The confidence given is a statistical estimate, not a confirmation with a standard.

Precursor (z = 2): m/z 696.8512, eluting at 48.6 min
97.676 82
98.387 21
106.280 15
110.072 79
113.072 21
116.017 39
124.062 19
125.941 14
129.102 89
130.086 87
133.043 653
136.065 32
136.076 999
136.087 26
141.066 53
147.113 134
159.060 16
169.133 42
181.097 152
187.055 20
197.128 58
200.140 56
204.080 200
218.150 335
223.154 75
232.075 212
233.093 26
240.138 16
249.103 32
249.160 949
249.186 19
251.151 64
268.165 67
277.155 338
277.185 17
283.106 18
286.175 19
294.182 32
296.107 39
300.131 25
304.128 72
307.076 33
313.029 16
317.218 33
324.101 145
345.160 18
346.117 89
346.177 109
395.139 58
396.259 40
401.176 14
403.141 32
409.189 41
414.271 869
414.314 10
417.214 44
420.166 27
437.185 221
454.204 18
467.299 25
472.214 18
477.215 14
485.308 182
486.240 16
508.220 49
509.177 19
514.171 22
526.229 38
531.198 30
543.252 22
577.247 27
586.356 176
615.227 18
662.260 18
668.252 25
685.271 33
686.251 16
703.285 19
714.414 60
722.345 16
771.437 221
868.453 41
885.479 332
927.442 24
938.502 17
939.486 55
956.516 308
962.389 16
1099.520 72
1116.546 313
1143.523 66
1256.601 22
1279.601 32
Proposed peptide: IYC(+57.02)ANGQTAPVAK
Reliability: 0.99
Next best: none
Modified residues: carbamidomethylation on C3 | Molecular formula: C60H97N17O19S | Mass error: +0.8 ppm | Share of listed intensity explained: 82% | Bonds covered: 12 of 12 | Order not fixed by the main ion series: none
Fragment annotation: {"y1": 147.113, "y2": 218.150, "y3": 317.218, "y4": 414.271, "y5": 485.308, "y6": 586.356, "y7": 714.414, "y8": 771.437, "y9": 885.479, "y10": 956.516, "y11": 1116.546, "y12": 1279.601, "b2": 277.155, "b3": 437.185, "b4": 508.220, "y1-H2O": 129.102, "y1-NH3": 130.086, "y2-H2O": 200.140, "y4-H2O": 396.259, "y9-NH3": 868.453, "y10-H2O": 938.502, "y10-NH3": 939.486, "y11-NH3": 1099.520, "b6-NH3": 662.260, "a2": 249.160, "a3": 409.189, "internal-PV-CO": 169.133, "internal-PV": 197.128, "internal-C(+57.02)A-CO": 204.080, "internal-C(+57.02)A": 232.075, "internal-APV": 268.165, "internal-YC(+57.02)-CO": 296.107, "internal-NGQ": 300.131, "internal-YC(+57.02)": 324.101, "internal-C(+57.02)AN": 346.117, "internal-YC(+57.02)A": 395.139, "internal-NGQT": 401.176, "internal-C(+57.02)ANG": 403.141, "immonium C(cam)": 133.043, "immonium Y": 136.076}

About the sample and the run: Species listed for the study: Leishmania tarentolae and Trypanosoma cruzi cruzi. The digestion used trypsin. Acquired on Q Exactive with HCD.